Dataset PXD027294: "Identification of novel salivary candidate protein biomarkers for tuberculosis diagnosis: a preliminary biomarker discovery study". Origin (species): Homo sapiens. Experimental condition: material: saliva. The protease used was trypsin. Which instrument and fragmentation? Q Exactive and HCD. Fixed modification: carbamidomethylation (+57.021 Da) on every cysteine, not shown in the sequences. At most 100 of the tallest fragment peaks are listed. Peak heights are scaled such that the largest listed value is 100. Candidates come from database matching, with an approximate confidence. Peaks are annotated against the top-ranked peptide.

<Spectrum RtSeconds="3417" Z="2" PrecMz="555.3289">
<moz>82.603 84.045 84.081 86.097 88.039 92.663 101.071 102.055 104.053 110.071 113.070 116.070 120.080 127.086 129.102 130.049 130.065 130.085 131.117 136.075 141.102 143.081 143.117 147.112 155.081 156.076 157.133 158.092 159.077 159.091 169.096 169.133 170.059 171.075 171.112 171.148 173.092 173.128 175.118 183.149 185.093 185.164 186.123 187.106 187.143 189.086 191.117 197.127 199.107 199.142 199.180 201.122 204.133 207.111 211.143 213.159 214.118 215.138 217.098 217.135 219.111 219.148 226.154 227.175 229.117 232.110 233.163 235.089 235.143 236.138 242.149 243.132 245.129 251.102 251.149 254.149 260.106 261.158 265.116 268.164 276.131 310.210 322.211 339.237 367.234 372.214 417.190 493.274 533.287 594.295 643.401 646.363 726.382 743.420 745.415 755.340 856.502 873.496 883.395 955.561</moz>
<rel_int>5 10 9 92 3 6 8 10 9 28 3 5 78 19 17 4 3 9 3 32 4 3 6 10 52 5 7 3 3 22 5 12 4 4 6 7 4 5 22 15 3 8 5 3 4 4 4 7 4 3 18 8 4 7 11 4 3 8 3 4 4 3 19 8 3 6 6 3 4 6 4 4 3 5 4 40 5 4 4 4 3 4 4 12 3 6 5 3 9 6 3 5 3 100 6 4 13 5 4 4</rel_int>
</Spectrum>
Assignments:
* 86.097 = imm(L/I)
* 127.086 = a(2)
* 155.081 = b(2)
* 158.092 = y(1)-NH3
* 175.118 = y(1)
* 226.154 = a(3)
* 236.138 = b(3)-H2O
* 254.149 = b(3)
* 310.210 = internal-PVL
* 339.237 = a(4)
* 367.234 = b(4)
* 372.214 = y(6)^2
* 417.190 = y(3)-NH3
* 533.287 = y(4)
* 646.363 = y(5)
* 743.420 = y(6)
* 856.502 = y(7)
* 955.561 = y(8)
Call: GPVLPIVCVR (firm, 99%)
Error: +0.5 ppm
Matched intensity: 41%
Species: Homo sapiens
Peptide ends: one end was not made by the enzyme
Order taken from the database: G1-P2, V7-V9